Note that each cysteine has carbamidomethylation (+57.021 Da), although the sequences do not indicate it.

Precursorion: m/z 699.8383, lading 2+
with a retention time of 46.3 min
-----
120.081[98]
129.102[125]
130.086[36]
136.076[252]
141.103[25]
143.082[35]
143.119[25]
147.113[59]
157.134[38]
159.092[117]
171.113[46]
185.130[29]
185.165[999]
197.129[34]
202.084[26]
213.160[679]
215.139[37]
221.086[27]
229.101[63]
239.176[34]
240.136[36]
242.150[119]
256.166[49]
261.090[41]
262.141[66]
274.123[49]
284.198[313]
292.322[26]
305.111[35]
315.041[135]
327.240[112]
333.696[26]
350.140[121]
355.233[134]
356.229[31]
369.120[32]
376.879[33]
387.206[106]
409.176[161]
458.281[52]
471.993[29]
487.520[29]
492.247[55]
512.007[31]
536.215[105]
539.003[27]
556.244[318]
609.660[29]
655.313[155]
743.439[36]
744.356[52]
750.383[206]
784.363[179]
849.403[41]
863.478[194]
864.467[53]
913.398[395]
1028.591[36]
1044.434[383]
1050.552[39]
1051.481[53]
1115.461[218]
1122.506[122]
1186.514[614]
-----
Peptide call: LVAAMEEVFM[+15.9949]DK [almost certain, 99%]
Calculated mass: 1397.6571 Da | Explained intensity: 68% | Organism: Homo sapiens
Labelled peaks: 147.113 (y1 +K) | 262.141 (y2 +D) | 409.176 (y3 +M[+15.9949]) | 556.244 (y4 +F) | 655.313 (y5 +V) | 784.363 (y6 +E) | 913.398 (y7 +E) | 1044.434 (y8 +M) | 1186.514 (y10 +AA) | 213.160 (b2 +LV) | 284.198 (b3 +A) | 355.233 (b4 +A) | 744.356 (b7 +MEE) | 129.102 (y1-H2O) | 130.086 (y1-NH3) | 492.247 (y4-CH4SO) | 849.403 (y7-CH4SO) | 1051.481 (y9-CH4SO) | 185.165 (a2) | 327.240 (a4) | 143.082 (int AA) | 143.119 (int VA-CO) | 171.113 (int VA) | 242.150 (int VAA) | 261.090 (int ME) | 274.123 (int AAM) | 120.081 (immonium F)

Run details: Source species: Homo sapiens. Protein cleavage by trypsin. Fragmentation type: HCD.